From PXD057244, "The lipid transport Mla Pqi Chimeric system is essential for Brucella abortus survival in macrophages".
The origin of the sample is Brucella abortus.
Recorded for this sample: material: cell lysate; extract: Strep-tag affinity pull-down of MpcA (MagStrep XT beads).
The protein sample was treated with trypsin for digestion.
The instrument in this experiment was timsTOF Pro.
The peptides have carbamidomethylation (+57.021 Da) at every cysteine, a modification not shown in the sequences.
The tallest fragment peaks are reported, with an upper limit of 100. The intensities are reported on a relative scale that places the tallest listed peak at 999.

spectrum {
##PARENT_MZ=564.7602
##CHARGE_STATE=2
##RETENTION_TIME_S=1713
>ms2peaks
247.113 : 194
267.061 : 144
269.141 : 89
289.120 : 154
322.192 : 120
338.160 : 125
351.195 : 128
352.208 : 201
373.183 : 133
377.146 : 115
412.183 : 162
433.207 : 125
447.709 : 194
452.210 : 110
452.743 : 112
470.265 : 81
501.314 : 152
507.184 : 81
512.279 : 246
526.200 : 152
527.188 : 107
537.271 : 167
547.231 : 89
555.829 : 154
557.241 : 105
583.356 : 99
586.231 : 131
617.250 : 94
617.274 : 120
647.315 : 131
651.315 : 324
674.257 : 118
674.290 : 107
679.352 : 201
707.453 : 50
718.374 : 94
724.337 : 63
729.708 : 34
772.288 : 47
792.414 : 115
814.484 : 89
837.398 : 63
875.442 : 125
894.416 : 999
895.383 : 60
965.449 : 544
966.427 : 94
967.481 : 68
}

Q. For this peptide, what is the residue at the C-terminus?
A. That is lysine (K).

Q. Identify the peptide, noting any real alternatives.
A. YAGWNGEFGK (99%)

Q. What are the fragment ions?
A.
894.42: y(8)
965.45: y(9)
651.32: y(6)
447.71: y(8) 2+
537.27: y(5)
269.14: y(5) 2+
837.40: y(7)

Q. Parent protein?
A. Xylose isomerase (xylA, Q57EI4), residues 386 to 395.